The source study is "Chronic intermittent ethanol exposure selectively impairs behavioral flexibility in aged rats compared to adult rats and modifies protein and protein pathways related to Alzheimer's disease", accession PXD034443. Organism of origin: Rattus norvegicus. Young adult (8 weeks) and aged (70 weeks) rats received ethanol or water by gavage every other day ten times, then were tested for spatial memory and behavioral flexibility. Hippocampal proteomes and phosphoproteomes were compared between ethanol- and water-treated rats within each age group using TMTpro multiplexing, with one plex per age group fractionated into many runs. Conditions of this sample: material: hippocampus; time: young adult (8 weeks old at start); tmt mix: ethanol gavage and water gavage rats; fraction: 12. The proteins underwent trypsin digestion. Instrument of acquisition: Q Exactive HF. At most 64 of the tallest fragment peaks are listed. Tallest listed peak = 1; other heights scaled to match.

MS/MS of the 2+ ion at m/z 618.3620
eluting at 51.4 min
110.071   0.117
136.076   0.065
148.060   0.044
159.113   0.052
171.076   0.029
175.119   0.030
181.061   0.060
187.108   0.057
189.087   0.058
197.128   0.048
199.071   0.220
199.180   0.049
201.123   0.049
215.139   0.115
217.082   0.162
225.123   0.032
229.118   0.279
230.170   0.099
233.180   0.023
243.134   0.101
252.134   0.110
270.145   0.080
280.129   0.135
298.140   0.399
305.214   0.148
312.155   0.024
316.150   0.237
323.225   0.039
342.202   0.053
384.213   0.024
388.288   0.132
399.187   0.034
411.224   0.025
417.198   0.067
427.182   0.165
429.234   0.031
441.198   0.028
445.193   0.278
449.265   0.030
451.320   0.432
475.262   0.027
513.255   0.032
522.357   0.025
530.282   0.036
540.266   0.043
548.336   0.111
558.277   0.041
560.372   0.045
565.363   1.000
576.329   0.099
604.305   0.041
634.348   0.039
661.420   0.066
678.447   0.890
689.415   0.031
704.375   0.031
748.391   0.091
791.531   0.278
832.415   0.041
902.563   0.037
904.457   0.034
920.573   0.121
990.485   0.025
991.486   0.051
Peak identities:
  565.363 y2
  678.447 y3
  451.320 y1
  298.140 b3-H2O
  229.118 internal-VE
  445.193 b4
  791.531 y4
  316.150 b3
  199.071 b2-H2O
  427.182 b4-H2O
  217.082 b2
  305.214 whole tag
  920.573 y5
  215.139 internal-EI-CO
  548.336 y2-NH3
  243.134 internal-EI
  417.198 a4
  661.420 y3-NH3
  189.087 a2
  187.108 internal-SV
  342.202 internal-VEI
  159.113 internal-SV-CO
  201.123 internal-VE-CO
  540.266 b5-H2O
  558.277 b5
  902.563 y5-H2O
  530.282 a5
  225.123 internal-EI-H2O
  429.234 internal-SVEI
Peptide call: ESVEIINK[TMTpro] [99%]
Theoretical neutral mass: 1234.7094 Da
Matched intensity: 75%
Bonds covered: 6 of 7
Protein match: Ornithine aminotransferase, mitochondrial (Oat, P04182)
Protein positions: 427-434
Species: Rattus norvegicus
Precursor neutral mass: 1234.709 Da
Residues the ladder does not order: E1-S2